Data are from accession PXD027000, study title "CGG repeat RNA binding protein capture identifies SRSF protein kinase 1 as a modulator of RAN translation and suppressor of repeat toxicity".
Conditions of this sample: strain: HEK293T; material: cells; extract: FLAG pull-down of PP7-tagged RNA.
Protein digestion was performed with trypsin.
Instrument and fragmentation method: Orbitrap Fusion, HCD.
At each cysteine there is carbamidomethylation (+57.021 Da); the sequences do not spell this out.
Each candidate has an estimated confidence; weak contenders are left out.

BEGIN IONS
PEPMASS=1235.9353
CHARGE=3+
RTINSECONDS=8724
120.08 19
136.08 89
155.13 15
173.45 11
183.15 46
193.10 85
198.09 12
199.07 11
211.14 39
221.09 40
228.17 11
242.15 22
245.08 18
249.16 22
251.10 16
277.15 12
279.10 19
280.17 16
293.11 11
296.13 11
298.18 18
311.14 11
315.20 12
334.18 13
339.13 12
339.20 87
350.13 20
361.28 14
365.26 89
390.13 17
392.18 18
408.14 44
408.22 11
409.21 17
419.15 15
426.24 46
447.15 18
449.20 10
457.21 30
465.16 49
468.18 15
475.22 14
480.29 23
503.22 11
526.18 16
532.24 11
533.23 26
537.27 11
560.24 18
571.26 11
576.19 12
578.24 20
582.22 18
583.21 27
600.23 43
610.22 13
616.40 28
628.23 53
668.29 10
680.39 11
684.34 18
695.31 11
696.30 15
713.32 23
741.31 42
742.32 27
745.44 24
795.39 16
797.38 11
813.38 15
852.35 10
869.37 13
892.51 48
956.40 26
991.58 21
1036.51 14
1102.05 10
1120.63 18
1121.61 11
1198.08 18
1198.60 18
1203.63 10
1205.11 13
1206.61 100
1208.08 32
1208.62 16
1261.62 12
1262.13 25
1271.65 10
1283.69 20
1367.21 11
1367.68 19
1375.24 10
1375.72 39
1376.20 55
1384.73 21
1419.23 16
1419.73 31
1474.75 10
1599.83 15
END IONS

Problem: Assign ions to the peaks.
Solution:
| m/z | ion |
|---|---|
| 120.08 | imm. F |
| 136.08 | imm. Y |
| 155.13 | y(1)+ |
| 183.15 | internal-PL-CO |
| 193.10 | a(2)+ |
| 211.14 | internal-PL |
| 221.09 | b(2)+ |
| 242.15 | internal-LQ |
| 245.08 | internal-ED |
| 249.16 | internal-YL-CO |
| 251.10 | internal-DY-CO |
| 277.15 | internal-YL |
| 279.10 | internal-DY |
| 280.17 | internal-SPL-H2O |
| 293.11 | internal-YE |
| 298.18 | internal-SPL |
| 339.20 | internal-PLQ |
| 350.13 | b(3)+ |
| 365.26 | y(3)+ |
| 390.13 | internal-YED-H2O |
| 392.18 | internal-DYL |
| 408.14 | internal-YED |
| 426.24 | internal-LQSP |
| 447.15 | b(4)-H2O+ |
| 457.21 | internal-PLMD |
| 465.16 | b(4)+ |
| 480.29 | y(4)+ |
| 571.26 | internal-PLMDN |
| 600.23 | a(5)+ |
| 610.22 | b(5)-H2O+ |
| 616.40 | y(5)+ |
| 628.23 | b(5)+ |
| 684.34 | internal-PLMDNL |
| 713.32 | a(6)+ |
| 741.31 | b(6)+ |
| 745.44 | y(6)+ |
| 852.35 | b(7)-NH3+ |
| 869.37 | b(7)+ |
| 892.51 | y(7)+ |
| 956.40 | b(8)+ |
| 991.58 | y(8)+ |
| 1120.63 | y(9)+ |
| 1198.08 | y(20)-NH3++ |
| 1206.61 | y(20)++ |
| 1261.62 | y(21)-H2O++ |
| 1262.13 | y(21)-NH3++ |
| 1283.69 | y(10)+ |
| 1375.72 | y(23)++ |
| 1384.73 | y(11)+ |
| 1419.23 | y(24)++ |
| 1419.73 | y(24)++ iso1 |
| 1474.75 | y(25)-NH3++ |
| 1599.83 | y(13)+ |

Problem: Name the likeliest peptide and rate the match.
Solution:
  GYEDYLQSPLQPLMDNLESQTYEVFEK[Label:13C(6)15N(2)]DPIK[Label:13C(6)15N(2)] - firm

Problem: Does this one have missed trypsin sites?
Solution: Zero.

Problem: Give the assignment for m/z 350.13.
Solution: That's b(3)+ at m/z 350.13, in other words the first 3 residues (GYE), charge 1+.